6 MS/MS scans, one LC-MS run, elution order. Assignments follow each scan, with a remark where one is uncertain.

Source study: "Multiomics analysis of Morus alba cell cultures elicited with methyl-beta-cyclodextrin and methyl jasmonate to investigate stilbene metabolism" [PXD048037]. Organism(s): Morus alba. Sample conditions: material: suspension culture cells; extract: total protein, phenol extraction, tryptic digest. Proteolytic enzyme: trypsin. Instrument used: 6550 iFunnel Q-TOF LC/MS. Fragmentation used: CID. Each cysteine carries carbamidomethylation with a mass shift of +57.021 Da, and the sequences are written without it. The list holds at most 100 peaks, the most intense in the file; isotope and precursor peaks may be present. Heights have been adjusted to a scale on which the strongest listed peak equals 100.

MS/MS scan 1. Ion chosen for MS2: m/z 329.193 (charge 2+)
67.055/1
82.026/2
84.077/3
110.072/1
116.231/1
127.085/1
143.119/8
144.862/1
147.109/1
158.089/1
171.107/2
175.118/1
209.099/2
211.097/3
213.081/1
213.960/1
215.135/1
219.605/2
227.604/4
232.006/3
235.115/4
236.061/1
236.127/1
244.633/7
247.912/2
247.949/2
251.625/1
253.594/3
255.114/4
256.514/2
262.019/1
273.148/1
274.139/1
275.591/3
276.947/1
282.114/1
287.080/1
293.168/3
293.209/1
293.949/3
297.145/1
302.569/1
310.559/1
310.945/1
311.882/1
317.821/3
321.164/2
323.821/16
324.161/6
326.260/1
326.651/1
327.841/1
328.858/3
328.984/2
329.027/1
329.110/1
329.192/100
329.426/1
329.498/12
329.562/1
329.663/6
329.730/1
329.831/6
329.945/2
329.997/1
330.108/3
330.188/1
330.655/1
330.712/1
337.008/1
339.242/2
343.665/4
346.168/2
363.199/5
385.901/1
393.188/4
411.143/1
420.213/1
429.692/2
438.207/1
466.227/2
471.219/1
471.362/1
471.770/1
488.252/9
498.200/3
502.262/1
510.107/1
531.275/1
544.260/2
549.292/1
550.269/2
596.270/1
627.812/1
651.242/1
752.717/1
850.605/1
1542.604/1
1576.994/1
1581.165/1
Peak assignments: no ion series assigned
Top hit: no reliable match

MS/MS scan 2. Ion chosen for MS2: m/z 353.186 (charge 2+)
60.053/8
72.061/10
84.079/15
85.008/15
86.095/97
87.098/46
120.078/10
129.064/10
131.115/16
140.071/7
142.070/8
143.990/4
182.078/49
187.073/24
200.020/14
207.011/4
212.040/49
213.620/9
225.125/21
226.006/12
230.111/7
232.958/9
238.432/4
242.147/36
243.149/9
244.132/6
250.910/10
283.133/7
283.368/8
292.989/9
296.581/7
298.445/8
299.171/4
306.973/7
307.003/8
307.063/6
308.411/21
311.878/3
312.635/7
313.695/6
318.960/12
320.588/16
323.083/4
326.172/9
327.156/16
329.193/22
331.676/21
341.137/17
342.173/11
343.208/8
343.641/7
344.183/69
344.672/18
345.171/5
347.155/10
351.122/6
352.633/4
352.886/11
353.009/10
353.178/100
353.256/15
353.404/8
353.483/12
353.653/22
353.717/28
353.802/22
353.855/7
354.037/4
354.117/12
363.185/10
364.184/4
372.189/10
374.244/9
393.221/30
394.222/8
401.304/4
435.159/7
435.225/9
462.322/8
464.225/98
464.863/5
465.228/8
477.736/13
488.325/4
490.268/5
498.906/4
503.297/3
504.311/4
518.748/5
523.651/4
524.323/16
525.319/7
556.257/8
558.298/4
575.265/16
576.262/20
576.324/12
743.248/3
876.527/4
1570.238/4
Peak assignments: no ion series assigned
Top hit: unassigned

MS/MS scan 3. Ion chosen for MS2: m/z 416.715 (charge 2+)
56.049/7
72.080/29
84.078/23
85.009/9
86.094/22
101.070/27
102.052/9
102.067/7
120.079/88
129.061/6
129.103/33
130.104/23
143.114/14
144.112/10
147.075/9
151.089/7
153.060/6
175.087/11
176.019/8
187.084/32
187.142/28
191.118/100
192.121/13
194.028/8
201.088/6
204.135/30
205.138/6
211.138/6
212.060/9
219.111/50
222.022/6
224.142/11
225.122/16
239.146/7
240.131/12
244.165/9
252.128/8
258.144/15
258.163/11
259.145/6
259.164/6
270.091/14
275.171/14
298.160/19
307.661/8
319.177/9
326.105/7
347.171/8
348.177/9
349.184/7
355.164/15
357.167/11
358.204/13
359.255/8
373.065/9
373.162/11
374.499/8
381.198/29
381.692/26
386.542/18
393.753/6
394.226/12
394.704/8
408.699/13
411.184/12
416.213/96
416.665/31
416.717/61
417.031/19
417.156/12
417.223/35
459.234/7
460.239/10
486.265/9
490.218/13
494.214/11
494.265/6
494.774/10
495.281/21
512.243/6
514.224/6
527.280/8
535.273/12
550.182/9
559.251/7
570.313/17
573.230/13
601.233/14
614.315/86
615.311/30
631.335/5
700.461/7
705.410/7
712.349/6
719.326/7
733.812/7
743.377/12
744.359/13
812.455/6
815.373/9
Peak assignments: no ion series assigned
Top hit: unknown

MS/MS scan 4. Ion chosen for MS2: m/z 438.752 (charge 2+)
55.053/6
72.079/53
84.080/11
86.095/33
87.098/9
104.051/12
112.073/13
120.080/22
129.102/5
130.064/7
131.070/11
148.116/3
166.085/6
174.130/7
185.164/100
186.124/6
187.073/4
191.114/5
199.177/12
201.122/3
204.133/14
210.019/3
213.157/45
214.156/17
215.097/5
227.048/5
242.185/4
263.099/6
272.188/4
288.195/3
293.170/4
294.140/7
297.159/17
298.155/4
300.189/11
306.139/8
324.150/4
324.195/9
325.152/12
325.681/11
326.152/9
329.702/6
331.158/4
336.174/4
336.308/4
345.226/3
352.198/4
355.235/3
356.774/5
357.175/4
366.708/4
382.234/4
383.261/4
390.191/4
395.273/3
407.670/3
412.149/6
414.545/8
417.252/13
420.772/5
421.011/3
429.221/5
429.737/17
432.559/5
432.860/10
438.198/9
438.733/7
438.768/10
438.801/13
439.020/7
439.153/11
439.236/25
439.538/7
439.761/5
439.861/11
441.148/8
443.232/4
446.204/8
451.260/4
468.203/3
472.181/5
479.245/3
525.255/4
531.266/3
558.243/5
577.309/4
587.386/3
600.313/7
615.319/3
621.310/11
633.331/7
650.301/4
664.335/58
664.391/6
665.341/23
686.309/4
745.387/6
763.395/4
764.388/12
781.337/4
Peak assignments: no ion series assigned
Top hit: no confident match

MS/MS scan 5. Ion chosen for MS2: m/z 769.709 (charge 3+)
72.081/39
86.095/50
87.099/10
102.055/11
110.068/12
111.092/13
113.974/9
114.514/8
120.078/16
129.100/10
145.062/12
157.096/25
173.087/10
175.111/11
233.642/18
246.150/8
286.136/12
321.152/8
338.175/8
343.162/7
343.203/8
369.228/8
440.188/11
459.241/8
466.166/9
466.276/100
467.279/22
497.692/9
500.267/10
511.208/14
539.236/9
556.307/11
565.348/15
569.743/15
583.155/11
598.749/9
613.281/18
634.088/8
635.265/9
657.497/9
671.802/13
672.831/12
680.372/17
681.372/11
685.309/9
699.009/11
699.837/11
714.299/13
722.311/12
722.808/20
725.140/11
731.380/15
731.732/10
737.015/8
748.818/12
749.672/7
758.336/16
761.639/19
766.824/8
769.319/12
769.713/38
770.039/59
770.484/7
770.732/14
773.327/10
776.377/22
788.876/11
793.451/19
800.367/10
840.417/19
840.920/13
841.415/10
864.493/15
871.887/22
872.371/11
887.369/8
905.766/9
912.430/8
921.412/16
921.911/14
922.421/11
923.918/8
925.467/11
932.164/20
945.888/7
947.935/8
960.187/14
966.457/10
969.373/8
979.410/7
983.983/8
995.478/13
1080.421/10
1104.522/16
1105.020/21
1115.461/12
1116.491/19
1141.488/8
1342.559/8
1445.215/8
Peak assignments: no ion series assigned
Top hit: not identified

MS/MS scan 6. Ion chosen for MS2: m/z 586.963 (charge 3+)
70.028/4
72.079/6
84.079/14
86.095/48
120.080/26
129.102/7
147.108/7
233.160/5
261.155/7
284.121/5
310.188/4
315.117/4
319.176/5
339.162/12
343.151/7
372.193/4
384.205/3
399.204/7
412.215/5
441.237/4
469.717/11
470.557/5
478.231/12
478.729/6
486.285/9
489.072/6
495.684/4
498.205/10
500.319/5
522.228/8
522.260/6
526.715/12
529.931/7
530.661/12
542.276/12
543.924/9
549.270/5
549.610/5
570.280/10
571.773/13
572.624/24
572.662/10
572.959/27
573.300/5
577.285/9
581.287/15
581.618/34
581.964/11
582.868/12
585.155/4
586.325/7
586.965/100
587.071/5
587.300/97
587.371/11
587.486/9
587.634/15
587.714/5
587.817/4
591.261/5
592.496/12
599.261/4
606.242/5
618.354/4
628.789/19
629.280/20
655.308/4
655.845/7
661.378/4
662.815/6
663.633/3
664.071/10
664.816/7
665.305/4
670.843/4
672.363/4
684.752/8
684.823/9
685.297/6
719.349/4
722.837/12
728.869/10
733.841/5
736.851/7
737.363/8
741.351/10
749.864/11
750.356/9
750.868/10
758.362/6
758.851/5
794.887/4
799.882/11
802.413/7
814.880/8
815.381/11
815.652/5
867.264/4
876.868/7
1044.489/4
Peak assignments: no ion series assigned
Top hit: not identified